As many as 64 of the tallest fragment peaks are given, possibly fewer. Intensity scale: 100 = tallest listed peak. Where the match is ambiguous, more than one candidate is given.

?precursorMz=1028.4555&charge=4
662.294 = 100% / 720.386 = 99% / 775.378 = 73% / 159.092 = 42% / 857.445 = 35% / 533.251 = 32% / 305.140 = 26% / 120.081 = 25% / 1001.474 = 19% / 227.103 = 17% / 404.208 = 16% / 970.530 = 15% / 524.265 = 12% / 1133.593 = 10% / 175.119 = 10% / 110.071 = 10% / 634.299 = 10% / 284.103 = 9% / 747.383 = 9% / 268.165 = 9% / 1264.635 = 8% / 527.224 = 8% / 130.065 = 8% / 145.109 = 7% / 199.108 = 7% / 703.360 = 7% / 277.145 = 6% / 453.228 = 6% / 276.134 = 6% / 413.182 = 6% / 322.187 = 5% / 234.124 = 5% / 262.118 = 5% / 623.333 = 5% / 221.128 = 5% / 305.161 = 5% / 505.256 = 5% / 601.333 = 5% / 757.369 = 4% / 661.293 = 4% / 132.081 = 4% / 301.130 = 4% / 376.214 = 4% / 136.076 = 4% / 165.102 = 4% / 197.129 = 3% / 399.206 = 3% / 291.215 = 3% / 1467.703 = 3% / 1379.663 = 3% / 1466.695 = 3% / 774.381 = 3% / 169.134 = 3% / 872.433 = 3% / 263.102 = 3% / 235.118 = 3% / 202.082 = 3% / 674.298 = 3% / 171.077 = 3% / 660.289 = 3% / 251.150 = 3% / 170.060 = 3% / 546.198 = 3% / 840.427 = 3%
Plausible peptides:
* (itraq4)-C(cam)VEELPEWNFDGSSTFQSEGSNSDMYLHPVAMFR | high
Modified residues: an iTRAQ 4-plex tag on the N-terminus and carbamidomethylation on C1; Formula: C177[13C]3H260N45[15N]O59S3; Precursor error: -1.5 ppm; Cleavages seen: 19 of 33; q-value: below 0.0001; Protein match: Glutamine synthetase (Glul, P15105); Location: 53-86; Taxon: Mus musculus
Ions assigned: 662.29 is b4 | 720.39 is y6 | 775.38 is b5 | 159.09 is imm. W | 857.45 is y7 | 533.25 is b3 | 305.14 is b1 | 120.08 is imm. F | 1001.47 is b7 | 227.10 is internal PE | 404.21 is b2 | 970.53 is y8 | 524.27 is y4 | 1133.59 is y9 | 175.12 is y1 | 110.07 is imm. H | 634.30 is a4 | 747.38 is a5 | 268.17 is internal PVA | 1264.64 is y10 | 527.22 is internal PEWN | 145.11 is intact tag | 199.11 is internal PE-CO | 703.36 is y6-NH3 | 277.15 is a1 | 453.23 is y3 | 276.13 is internal FQ | 413.18 is internal PEW | 322.19 is y2 | 234.12 is internal NF-CO | 262.12 is internal NF | 623.33 is y5 | 305.16 is y2-NH3 | 505.26 is a3 | 757.37 is b5-H2O | 301.13 is internal WN | 376.21 is a2 | 136.08 is imm. Y | 197.13 is internal PV | 399.21 is internal PVAM | 1467.70 is y12 13C | 1379.66 is y11 | 1466.70 is y12 | 169.13 is internal PV-CO | 872.43 is b6 | 263.10 is internal FD | 235.12 is internal HP | 202.08 is internal SN | 674.30 is internal PEWNF | 251.15 is internal LH

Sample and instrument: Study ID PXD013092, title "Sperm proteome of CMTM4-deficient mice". The sample originates from Mus musculus. Sample details: material: sperm; itraq mix: Cmtm4 knockout and wild type. Proteins were cut into peptides with trypsin. The peptides were measured on Q Exactive.